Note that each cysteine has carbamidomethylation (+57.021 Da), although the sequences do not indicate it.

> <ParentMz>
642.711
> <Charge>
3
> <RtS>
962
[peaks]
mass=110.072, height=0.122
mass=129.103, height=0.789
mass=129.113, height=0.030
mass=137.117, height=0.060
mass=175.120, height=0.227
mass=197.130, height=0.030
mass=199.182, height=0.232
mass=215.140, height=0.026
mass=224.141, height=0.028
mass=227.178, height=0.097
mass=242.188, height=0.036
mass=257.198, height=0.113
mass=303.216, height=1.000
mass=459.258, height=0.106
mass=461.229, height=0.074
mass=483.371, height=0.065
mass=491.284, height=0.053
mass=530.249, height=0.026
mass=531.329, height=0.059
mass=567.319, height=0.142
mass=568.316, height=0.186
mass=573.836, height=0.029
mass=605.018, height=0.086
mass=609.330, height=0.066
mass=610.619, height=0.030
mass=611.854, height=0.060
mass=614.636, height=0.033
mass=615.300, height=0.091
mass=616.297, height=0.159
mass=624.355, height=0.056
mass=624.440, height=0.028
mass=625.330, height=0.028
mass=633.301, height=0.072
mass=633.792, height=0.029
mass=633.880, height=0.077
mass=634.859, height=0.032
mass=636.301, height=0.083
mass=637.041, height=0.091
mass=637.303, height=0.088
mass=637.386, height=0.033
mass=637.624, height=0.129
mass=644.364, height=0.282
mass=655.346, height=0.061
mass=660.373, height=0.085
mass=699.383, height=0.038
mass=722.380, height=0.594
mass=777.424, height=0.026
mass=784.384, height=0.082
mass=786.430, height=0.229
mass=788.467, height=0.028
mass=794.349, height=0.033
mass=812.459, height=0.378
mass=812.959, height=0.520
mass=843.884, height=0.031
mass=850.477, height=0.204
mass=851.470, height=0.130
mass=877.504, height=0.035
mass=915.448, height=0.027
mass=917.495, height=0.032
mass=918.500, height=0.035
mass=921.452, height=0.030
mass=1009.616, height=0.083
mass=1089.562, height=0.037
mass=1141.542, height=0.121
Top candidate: LLKKPEKGDEKELDKR 99%
Monoisotopic mass: 1925.0946 Da
Explained intensity: 58%
Source protein: Regulator of nonsense transcripts 3B (UPF3B, Q9BZI7)
Organism: Homo sapiens
Order not shown by the fragments: P5-E6, G8-D9, L13-D14
Fragment annotation: y1 175.120, a2 199.182, b2 227.178, b4(2+) 242.188, int(KK) 257.198, y2 303.216, y7(2+) 459.258, b4 483.371, y4 531.329, y14(3+) 567.319, y15(3+) 605.018, y10(2+) 609.330, b11(2+) 633.880, parent-17(3+) 637.041, y5 660.373, y12(2+) 722.380, y13-18(2+) 777.424, y13(2+) 786.430, y6 788.467, b14(2+) 812.459, b14(2+)+i 812.959, y14(2+) 850.477, b9 1009.616, y9 1089.562

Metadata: The sample analysed here came from Homo sapiens. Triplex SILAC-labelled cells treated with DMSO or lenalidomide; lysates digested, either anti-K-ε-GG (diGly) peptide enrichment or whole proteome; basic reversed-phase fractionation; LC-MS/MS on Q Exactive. Recorded for this sample: extract: whole proteome; method: triplex SILAC (light/medium/heavy), basic reversed-phase fractionation, Q Exactive; silac mix: light DMSO, medium lenalidomide 1 uM, heavy lenalidomide 10 uM; fraction: 19. For these spectra the fragmentation method was HCD.